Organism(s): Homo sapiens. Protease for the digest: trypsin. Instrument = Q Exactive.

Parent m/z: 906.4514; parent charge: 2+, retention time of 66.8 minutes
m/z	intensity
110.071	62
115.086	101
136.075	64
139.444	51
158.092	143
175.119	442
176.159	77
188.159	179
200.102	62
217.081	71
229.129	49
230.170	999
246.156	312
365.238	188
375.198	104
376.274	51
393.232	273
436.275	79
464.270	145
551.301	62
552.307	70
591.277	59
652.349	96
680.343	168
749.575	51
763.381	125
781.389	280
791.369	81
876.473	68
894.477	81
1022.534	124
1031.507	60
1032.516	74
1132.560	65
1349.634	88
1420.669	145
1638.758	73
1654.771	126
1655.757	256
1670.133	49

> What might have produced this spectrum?
(tmt)-YASETLQAQSEEAR
Probability correct: 99%

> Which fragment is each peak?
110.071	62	unknown
115.086	101	unknown
136.075	64	Imm-Y
139.444	51	unknown
158.092	143	y1-NH3
175.119	442	y1
176.159	77	unknown
188.159	179	unknown
200.102	62	internal QA
217.081	71	internal SE
229.129	49	y2-NH3
230.170	999	tag ion
246.156	312	y2
365.238	188	a1
375.198	104	y3
376.274	51	unknown
393.232	273	b1
436.275	79	a2
464.270	145	b2
551.301	62	b3
552.307	70	unknown
591.277	59	y5
652.349	96	a4
680.343	168	b4
749.575	51	unknown
763.381	125	b5-H2O
781.389	280	b5
791.369	81	unknown
876.473	68	b6-H2O
894.477	81	b6
1022.534	124	b7
1031.507	60	y9
1032.516	74	y9+i
1132.560	65	y10
1349.634	88	unknown
1420.669	145	b11-NH3
1638.758	73	unknown
1654.771	126	unknown
1655.757	256	unknown
1670.133	49	unknown